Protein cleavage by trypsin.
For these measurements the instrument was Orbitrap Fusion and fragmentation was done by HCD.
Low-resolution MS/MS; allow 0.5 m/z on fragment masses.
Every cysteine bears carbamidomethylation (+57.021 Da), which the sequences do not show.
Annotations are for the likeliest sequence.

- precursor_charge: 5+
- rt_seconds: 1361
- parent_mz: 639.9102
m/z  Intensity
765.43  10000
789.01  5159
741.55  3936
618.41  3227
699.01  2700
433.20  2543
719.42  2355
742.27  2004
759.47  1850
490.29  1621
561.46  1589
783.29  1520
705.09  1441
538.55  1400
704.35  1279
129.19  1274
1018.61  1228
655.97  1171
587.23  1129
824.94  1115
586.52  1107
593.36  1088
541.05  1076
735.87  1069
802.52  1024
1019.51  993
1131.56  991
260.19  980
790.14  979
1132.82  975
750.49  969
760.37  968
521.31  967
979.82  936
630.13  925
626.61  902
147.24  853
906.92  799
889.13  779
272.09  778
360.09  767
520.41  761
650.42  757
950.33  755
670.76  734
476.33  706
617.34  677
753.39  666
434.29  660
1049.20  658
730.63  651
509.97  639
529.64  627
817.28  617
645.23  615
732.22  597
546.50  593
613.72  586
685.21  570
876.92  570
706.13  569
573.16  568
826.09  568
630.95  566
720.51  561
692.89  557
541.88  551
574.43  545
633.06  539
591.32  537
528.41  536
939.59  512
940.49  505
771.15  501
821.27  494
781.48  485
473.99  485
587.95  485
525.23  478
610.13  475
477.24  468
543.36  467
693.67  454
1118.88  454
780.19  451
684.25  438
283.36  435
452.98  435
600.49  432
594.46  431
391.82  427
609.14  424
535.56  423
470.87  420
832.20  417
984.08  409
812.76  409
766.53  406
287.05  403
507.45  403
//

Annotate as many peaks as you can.
  433.20 y5
  561.46 y6
  618.41 y7
  719.42 y8
  824.94 b18++
  889.13 b19++
  593.36 b19+++
  939.59 b20++
  655.97 b21+++
  699.01 b22+++
  741.55 b23+++
  765.43 b24+++
  789.01 b25+++
  1018.61 b11-NH3
  587.23 b12++ or b19-H2O+++
  434.29 y5 M+1
  720.51 y8 M+1
  1019.51 b11-NH3 M+1

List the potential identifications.
KPDEAVGSPGPHPAGGGHQTSEQAAITGQGSGGR 99%

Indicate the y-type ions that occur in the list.
y5, y6, y7 and y8.

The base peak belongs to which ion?
The peak at m/z 765.43 comes from b24+++, that is, the first 24 residues (KPDEAVGSPGPHPAGGGHQTSEQA), charge 3+.

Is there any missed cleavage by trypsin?
None were missed.

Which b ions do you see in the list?
b18, b19, b20, b21, b22, b23, b24 and b25.